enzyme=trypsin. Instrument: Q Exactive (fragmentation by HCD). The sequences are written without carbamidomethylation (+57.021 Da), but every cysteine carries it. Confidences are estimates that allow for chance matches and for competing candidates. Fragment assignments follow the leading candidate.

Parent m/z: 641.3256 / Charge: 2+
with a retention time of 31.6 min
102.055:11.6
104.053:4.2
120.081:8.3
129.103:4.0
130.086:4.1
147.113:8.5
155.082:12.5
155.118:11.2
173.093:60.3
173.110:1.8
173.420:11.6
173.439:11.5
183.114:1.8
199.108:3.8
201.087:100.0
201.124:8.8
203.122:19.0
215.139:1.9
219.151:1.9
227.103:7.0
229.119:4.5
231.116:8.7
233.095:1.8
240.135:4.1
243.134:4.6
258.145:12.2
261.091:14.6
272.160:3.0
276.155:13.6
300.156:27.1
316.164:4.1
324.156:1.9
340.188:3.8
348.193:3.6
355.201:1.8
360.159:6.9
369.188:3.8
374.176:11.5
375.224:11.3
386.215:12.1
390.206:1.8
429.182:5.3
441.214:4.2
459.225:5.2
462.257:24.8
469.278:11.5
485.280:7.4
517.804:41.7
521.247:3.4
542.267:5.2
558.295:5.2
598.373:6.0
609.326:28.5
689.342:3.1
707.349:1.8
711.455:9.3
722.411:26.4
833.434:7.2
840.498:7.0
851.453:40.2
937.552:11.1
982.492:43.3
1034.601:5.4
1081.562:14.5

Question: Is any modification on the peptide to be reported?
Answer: No modifications to list.

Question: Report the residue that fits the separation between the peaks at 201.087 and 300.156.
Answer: The separation is 99.069, consistent with valine (V) at residue mass 99.068.

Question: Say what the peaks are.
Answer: y1 +K at 147.113, y2 +E at 276.155, y3 +V at 375.224, y4 +S at 462.257, y5 +F at 609.326, y6 +L at 722.411, y7 +E at 851.453, y8 +M at 982.492, y9 +V at 1081.562, b2 +AE at 201.087, b3 +V at 300.156, y1-H2O at 129.103, y1-NH3 at 130.086, y2-H2O at 258.145, y7-H2O at 833.434, a2 at 173.093, a3 at 272.160, int(EV-CO) at 201.124, int(VM-CO) at 203.122, int(EL-CO) at 215.139, int(EV) at 229.119, int(VM) at 231.116, int(ME-CO) at 233.095, int(EL) at 243.134, int(ME) at 261.091, int(LFS) at 348.193, int(EVM) at 360.159, int(MEL) at 374.176, int(ELF) at 390.206, int(MELF) at 521.247, immonium E at 102.055, immonium M at 104.053, immonium F at 120.081

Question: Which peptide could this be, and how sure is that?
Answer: AEVMELFSVEK, almost certain, 99%

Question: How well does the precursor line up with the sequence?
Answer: Calculated m/z: 641.3234; error: +3.4 ppm.

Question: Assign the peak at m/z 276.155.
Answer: The annotation at m/z 276.155 is y2, which stands for the last 2 residues (EK), charge 1+.

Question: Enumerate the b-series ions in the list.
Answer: b2 and b3.

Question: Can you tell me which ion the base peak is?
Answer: At m/z 201.087 the ion is b2, which denotes the first 2 residues (AE), charge 1+.